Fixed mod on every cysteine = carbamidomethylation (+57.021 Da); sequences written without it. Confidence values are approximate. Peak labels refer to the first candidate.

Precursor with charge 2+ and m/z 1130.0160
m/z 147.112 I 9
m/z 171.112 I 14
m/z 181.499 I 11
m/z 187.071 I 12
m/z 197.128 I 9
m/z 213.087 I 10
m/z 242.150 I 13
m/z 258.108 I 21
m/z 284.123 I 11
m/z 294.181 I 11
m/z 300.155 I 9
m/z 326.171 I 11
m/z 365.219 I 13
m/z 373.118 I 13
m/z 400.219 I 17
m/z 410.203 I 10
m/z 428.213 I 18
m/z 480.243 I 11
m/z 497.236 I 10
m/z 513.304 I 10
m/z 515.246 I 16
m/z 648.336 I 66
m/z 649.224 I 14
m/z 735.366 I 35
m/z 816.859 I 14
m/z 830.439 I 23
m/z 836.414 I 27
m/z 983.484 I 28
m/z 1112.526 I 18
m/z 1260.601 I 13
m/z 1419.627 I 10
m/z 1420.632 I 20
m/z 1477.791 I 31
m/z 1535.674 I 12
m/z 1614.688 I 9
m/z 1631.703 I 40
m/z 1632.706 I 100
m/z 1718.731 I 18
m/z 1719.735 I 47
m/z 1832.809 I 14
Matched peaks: y1 (147.112) | y2 (294.181) | y3 (365.219) | y4 (480.243) | y6 (648.336) | y7 (735.366) | y8 (836.414) | y9 (983.484) | y10 (1112.526) | y12 (1419.627) | y14 (1631.703) | y15 (1718.731) | b2 (171.112) | b3 (242.150) | b5 (428.213) | y14-NH3 (1614.688) | b5-H2O (410.203) | a5 (400.219) | internal-GE (187.071) | internal-PD (213.087) | internal-AGE (258.108) | internal-PAD (284.123) | internal-GEL (300.155) | internal-PDC (373.118) | internal-PDCFE (649.224)
Putative peptide: GLAGELSPDCFEFTSPADAFK
How sure: confident, 99%
PTMs: only the fixed ones; Chemical formula: C101H147N23O34S; Monoisotopic mass: 2258.0202 Da; Mass error: -1.2 ppm; Cleavages seen: 15 of 20; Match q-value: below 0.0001; Species: Toxoplasma gondii; Neutral mass: 2258.017 Da; Order not fixed by the main ion series: G1-L2, G4-E5, P8-D9, C10-F11, P16-A17

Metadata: Sample origin: Toxoplasma gondii ME49. The digest was prepared with trypsin. Instrument used: Orbitrap Eclipse.